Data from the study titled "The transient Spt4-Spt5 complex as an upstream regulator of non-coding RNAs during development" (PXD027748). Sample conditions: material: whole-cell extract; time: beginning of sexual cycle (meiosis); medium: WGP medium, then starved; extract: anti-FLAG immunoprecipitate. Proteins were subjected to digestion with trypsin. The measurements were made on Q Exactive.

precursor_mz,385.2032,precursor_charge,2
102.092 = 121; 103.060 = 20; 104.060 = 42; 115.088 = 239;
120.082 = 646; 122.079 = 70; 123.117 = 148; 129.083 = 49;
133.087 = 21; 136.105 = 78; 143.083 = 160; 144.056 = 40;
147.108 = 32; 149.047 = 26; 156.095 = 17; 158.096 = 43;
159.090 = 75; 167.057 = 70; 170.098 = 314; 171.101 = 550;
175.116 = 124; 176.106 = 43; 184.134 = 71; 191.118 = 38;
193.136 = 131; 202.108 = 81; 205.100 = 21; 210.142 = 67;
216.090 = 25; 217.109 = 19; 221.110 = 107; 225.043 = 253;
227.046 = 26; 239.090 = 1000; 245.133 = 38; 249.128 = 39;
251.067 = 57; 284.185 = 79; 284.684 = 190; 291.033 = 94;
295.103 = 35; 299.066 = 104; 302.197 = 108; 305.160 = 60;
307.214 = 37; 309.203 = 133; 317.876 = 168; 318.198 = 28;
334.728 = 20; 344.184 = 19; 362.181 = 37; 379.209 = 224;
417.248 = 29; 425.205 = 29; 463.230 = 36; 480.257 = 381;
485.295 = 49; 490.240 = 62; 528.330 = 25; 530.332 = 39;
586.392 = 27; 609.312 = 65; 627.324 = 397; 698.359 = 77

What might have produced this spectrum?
{"AAFTGFR": "99%"}

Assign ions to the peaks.
y1 (175.116), y3 (379.209), y4 (480.257), y5 (627.324), y6 (698.359), b2 (143.083), y2-NH3 (305.160), y3-NH3 (362.181), y4-NH3 (463.230), y5-H2O (609.312), a2 (115.088), immonium F (120.082)

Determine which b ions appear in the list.
b2.

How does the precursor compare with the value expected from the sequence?
The calculated value is m/z 385.2032, and the resulting error is 0.0 ppm.

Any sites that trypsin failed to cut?
No, none.